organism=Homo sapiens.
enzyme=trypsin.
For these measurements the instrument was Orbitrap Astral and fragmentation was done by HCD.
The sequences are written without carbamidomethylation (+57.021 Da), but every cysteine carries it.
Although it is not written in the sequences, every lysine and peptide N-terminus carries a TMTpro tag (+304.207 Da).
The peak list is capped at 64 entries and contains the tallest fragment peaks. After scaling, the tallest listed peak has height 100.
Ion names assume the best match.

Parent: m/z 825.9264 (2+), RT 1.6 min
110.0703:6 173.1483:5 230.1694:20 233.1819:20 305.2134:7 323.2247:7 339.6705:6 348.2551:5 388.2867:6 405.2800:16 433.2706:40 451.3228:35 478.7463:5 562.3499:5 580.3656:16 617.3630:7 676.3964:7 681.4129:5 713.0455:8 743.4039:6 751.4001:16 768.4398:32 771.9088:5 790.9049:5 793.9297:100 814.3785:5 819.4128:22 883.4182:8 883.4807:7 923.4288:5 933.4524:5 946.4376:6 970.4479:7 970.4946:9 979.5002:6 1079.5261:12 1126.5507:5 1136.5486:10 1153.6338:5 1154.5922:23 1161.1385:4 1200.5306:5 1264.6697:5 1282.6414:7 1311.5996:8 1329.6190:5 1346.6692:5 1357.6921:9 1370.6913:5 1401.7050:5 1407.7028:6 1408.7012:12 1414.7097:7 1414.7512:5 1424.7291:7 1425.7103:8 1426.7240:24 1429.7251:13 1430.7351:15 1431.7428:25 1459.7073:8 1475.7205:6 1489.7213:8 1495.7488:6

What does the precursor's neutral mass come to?
1649.838 Da, calculated as (m/z − 1.00728) × 2.

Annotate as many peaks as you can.
451.3228 -> y1 +K | 580.3656 -> y2 +E | 681.4129 -> y3 +T | 768.4398 -> y4 +S | 883.4807 -> y5 +D | 970.4946 -> y6 +S | 433.2706 -> b1 +Q | 883.4182 -> b5 | 970.4479 -> b6 +S | 1200.5306 -> b8 +TE | 562.3499 -> y2-H2O | 1154.5922 -> y8-CH4SO | 617.3630 -> b3-CH4SO | 819.4128 -> b5-CH4SO | 1136.5486 -> b8-CH4SO | 405.2800 -> a1 | 793.9297 -> precursor-CH4SO^2+ | 305.2134 -> tag ion

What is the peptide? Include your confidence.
{"QM[Oxidation]TSDSTEK": "99%"}

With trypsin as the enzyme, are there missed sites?
Missed sites: 0.

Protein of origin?
Isoform 2 of Breast carcinoma-amplified sequence 1 (BCAS1, O75363-2), residues 480 to 488.